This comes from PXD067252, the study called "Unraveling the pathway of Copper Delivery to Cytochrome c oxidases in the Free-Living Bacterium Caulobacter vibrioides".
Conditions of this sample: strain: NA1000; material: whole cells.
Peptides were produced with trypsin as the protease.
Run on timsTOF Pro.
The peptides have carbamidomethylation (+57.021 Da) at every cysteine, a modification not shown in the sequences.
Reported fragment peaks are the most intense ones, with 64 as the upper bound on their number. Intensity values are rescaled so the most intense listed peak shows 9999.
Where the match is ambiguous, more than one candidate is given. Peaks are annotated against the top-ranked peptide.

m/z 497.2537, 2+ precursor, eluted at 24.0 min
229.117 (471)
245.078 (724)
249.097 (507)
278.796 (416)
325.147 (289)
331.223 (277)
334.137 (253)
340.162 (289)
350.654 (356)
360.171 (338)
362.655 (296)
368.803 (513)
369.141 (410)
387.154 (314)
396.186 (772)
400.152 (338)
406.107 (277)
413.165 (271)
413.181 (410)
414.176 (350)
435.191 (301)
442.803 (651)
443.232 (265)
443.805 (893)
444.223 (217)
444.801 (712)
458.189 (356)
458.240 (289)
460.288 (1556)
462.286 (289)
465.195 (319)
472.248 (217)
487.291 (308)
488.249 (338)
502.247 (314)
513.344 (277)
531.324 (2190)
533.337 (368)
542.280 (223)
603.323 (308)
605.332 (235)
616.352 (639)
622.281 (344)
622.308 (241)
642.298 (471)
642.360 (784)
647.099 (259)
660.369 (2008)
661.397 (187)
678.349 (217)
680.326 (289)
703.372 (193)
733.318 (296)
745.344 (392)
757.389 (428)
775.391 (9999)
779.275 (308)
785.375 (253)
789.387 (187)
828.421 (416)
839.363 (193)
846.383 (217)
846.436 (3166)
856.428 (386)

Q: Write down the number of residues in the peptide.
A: Length: 9 residues.

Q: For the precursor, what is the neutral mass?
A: 992.493 Da, i.e. (m/z − 1.00728) × 2.

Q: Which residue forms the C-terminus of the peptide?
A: R, that is, arginine.

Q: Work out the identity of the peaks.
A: 460.288 (y4) | 531.324 (y5) | 660.369 (y6) | 775.391 (y7) | 846.436 (y8) | 334.137 (b3) | 642.360 (y6-H2O) | 757.389 (y7-H2O) | 828.421 (y8-H2O) | 488.249 (precursor-H2O²⁺) | 245.078 (internal DE)

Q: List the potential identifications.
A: FADEAAITR [almost certain]

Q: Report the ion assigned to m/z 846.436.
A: Ion: y8. m/z: 846.436. Corresponds to the last 8 residues (ADEAAITR), charge 1+.

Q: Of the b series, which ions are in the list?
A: b3.

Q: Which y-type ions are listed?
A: y4, y5, y6, y7 and y8.

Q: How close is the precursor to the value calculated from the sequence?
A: m/z calculated: 497.2536. Resulting error: +0.1 ppm.